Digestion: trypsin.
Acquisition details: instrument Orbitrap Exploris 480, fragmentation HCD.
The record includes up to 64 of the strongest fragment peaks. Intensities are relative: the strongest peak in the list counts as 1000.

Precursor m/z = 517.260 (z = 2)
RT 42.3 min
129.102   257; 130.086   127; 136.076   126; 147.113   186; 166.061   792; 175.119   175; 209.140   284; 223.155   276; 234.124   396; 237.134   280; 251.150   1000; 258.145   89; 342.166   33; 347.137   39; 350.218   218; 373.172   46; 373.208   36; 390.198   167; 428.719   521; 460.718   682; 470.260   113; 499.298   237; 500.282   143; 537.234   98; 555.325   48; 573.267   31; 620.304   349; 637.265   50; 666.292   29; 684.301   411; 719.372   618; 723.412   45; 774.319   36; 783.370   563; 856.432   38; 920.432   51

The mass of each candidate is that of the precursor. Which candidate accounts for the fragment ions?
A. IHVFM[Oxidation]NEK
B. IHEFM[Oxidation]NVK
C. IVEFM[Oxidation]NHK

The peptide is IHVFM[Oxidation]NEK (A). Matched b and y ion counts: 9 for A, 5 for B and 3 for C.

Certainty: firm, 99%
Labelled peaks: 129.102 -> y1-H2O; 130.086 -> y1-NH3; 147.113 -> y1; 209.140 -> int. HV-CO; 223.155 -> a2; 237.134 -> int. HV; 251.150 -> b2; 258.145 -> y2-H2O; 350.218 -> b3; 373.172 -> y3-NH3; 390.198 -> y3; 428.719 -> y7-CH4SO^2+; 460.718 -> y7^2+; 537.234 -> y4; 620.304 -> y5-CH4SO; 666.292 -> y5-H2O; 684.301 -> y5; 719.372 -> y6-CH4SO; 783.370 -> y6; 856.432 -> y7-CH4SO; 920.432 -> y7